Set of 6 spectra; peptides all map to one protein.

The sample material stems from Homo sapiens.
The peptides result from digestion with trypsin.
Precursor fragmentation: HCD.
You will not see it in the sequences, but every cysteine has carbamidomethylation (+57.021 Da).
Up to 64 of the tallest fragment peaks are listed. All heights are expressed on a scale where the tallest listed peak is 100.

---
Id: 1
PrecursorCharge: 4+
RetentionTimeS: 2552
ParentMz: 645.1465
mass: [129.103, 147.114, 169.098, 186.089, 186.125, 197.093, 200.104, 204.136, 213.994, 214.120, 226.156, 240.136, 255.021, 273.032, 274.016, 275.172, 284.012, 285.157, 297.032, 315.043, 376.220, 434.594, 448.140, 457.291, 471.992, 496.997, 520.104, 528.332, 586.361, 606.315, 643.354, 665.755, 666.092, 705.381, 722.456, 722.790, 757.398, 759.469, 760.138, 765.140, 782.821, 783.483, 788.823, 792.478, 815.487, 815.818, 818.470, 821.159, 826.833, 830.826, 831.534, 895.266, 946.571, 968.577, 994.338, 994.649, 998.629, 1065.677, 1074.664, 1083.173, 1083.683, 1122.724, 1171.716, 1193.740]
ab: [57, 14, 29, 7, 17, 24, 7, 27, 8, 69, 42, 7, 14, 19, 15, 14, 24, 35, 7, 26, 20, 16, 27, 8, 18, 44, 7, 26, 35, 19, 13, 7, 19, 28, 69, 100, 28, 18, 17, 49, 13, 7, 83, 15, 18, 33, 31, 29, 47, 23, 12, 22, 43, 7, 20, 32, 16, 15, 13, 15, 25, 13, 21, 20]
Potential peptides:
1) VNAQGLLIRTVLQPKKLVTETAGK | 99%
Peak identities: 147.114 y1, 204.136 y2, 275.172 y3, 376.220 y4, 606.315 y6, 705.381 y7, 818.470 y8, 946.571 y9, 1074.664 y10, 1171.716 y11, 586.361 y11^2, 665.755 y18^3, 1083.173 y20^2, 722.456 y20^3, 765.140 y21^3, 788.823 y22^3, 826.833 y23^3, 214.120 b2, 285.157 b3, 129.103 y1-H2O, 197.093 b2-NH3, 792.478 b8-NH3, 186.125 a2, 186.089 internal NA, 200.104 internal AQ, 226.156 internal PK, 722.790 y20^3 isotope, 1083.683 y20^2 isotope

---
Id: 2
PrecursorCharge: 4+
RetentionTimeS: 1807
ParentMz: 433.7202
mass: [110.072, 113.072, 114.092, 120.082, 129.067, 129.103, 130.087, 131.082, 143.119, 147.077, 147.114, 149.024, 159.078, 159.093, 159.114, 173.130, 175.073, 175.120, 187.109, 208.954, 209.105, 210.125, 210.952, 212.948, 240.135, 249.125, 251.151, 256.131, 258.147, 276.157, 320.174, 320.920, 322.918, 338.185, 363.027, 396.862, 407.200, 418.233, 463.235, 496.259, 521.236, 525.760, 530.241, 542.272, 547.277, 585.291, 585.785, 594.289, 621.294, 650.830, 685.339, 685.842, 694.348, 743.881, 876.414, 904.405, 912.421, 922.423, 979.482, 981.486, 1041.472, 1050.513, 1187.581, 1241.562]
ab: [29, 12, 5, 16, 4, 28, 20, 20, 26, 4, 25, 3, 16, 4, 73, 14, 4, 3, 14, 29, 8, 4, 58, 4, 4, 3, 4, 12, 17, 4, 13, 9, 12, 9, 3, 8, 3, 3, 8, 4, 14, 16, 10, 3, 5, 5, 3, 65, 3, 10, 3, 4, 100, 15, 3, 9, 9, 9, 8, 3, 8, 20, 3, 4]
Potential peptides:
1) ASSVSLHAERTWMEK | 99%
Peak identities: 147.114 y1, 276.157 y2, 407.200 y3, 979.482 y7, 1050.513 y8, 525.760 y8^2, 1187.581 y9, 594.289 y9^2, 650.830 y10^2, 694.348 y11^2, 463.235 y11^3, 743.881 y12^2, 496.259 y12^3, 159.078 b2, 129.103 y1-H2O, 130.087 y1-NH3, 258.147 y2-H2O, 685.339 y11-H2O^2, 685.842 y11-NH3^2, 131.082 a2, 147.077 internal SS-CO, 159.114 internal SV-CO, 175.073 internal SS, 187.109 internal SV, 209.105 internal HA, 251.151 internal LH, 320.174 internal SLH-H2O, 338.185 internal SLH, 110.072 imm H, 159.093 imm W

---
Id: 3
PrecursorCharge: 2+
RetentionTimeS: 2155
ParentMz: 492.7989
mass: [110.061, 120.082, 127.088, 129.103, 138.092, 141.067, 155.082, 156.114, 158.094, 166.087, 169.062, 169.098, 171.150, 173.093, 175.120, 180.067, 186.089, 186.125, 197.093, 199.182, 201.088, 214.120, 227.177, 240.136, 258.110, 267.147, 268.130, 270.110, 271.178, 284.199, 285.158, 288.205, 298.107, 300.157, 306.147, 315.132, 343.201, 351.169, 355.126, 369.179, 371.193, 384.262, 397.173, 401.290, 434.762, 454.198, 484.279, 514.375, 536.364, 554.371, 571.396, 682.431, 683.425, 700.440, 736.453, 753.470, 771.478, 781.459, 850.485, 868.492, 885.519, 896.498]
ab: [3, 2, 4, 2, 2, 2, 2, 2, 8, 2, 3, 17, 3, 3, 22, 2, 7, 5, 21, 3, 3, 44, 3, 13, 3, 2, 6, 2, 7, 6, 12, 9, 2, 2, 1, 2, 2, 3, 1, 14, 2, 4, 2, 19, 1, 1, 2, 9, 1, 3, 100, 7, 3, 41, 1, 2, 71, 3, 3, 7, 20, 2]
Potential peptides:
1) VNAQ[+0.9840]GLLIR | 99%
Peak identities: 175.120 y1, 288.205 y2, 401.290 y3, 514.375 y4, 571.396 y5, 700.440 y6, 771.478 y7, 885.519 y8, 214.120 b2, 285.158 b3, 158.094 y1-NH3, 271.178 y2-NH3, 384.262 y3-NH3, 554.371 y5-NH3, 868.492 y8-NH3, 197.093 b2-NH3, 267.147 b3-H2O, 268.130 b3-NH3, 397.173 b4-NH3, 454.198 b5-NH3, 186.125 a2, 173.093 internal AQ[+0.9840]-CO, 186.089 internal NA, 199.182 internal LL-CO, 201.088 internal AQ[+0.9840], 227.177 internal LL, 258.110 internal AQ[+0.9840]G, 284.199 internal GLL, 300.157 internal Q[+0.9840]GL, 315.132 internal NAQ[+0.9840], 371.193 internal AQ[+0.9840]GL

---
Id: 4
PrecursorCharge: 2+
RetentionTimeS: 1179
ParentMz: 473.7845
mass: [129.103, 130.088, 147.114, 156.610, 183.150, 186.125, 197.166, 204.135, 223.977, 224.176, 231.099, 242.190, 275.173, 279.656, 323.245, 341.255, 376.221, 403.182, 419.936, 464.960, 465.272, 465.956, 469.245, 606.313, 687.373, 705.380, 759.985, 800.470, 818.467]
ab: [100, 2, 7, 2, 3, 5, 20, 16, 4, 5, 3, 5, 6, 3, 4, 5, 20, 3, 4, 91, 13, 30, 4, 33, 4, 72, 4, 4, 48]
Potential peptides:
1) KLVTETAGK | 99%
Peak identities: 147.114 y1, 204.135 y2, 275.173 y3, 376.221 y4, 606.313 y6, 705.380 y7, 818.467 y8, 242.190 b2, 341.255 b3, 129.103 y1-H2O, 130.088 y1-NH3, 186.125 y2-H2O, 687.373 y7-H2O, 224.176 b2-H2O, 323.245 b3-H2O, 465.272 precursor-NH3^2, 231.099 internal TE, 403.182 internal TETA

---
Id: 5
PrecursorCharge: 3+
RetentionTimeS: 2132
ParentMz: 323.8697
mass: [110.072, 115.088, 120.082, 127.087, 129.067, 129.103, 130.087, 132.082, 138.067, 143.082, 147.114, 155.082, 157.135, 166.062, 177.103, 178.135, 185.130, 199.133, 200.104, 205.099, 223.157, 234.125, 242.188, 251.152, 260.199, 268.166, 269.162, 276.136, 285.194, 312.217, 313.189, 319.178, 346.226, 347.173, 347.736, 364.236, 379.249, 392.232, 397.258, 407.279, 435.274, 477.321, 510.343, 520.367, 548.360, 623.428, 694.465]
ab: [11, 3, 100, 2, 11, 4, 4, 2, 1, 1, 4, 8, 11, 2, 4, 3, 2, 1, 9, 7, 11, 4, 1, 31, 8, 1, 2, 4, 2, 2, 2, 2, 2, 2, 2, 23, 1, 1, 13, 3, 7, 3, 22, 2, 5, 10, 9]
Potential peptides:
1) FGAAILHIK | 99%
Peak identities: 147.114 y1, 260.199 y2, 397.258 y3, 199.133 y3^2, 510.343 y4, 623.428 y5, 312.217 y5^2, 694.465 y6, 347.736 y6^2, 205.099 b2, 276.136 b3, 347.173 b4, 129.103 y1-H2O, 130.087 y1-NH3, 242.188 y2-H2O, 379.249 y3-H2O, 177.103 a2, 319.178 a4, 115.088 internal AA-CO, 129.067 internal GA, 143.082 internal AA, 157.135 internal AI-CO, 185.130 internal AI, 200.104 internal GAA, 223.157 internal LH-CO, 251.152 internal LH, 313.189 internal GAAI, 364.236 internal ILH, 435.274 internal AILH, 477.321 internal ILHI, 110.072 imm H, 120.082 imm F

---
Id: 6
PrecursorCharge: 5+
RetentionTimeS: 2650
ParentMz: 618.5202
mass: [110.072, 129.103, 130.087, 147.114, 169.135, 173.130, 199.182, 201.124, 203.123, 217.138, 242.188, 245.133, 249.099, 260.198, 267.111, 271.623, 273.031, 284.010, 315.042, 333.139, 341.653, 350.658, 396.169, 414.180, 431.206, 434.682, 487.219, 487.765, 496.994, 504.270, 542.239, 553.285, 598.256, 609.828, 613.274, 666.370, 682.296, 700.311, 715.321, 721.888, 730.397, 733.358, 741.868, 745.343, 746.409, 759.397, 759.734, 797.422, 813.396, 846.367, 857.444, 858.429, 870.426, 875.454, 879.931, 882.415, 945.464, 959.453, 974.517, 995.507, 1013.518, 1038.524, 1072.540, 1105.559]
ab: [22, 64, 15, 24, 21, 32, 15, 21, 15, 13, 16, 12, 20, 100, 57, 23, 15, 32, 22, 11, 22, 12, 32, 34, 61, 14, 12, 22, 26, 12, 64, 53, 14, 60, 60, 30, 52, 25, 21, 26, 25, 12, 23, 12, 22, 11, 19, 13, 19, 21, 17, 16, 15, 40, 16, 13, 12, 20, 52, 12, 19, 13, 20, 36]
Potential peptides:
1) HEFQASLSLKEETEQLLMVENKEDLK | 99%
Peak identities: 147.114 y1, 260.198 y2, 504.270 y4, 746.409 y6, 875.454 y7, 974.517 y8, 487.765 y8^2, 1105.559 y9, 553.285 y9^2, 609.828 y10^2, 666.370 y11^2, 730.397 y12^2, 759.397 y19^3, 267.111 b2, 414.180 b3, 542.239 b4, 271.623 b4^2, 613.274 b5, 700.311 b6, 350.658 b6^2, 813.396 b7, 1013.518 b9, 129.103 y1-H2O, 130.087 y1-NH3, 242.188 y2-H2O, 857.444 y7-H2O, 858.429 y7-NH3, 721.888 y12-NH3^2, 249.099 b2-H2O, 396.169 b3-H2O, 682.296 b6-H2O, 341.653 b6-H2O^2, 882.415 b8-H2O, 995.507 b9-H2O, 741.868 b13-H2O^2, 870.426 b15-H2O^2, 173.130 internal SL-CO, 201.124 internal SL, 217.138 internal LM-CO, 245.133 internal LM, 487.219 internal NKED, 110.072 imm H, 759.734 y19^3 isotope

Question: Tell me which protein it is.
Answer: piRNA biogenesis protein EXD1 (EXD1, Q8NHP7).

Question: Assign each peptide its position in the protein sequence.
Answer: ASSVSLHAERTWMEK (25-39), FGAAILHIK (88-96), VNAQGLLIR (324-332), VNAQGLLIRTVLQPKKLVTETAGK (324-347), KLVTETAGK (339-347), HEFQASLSLKEETEQLLMVENKEDLK (435-460).

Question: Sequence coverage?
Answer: They cover 14% of the protein, 74 of its 514 residues.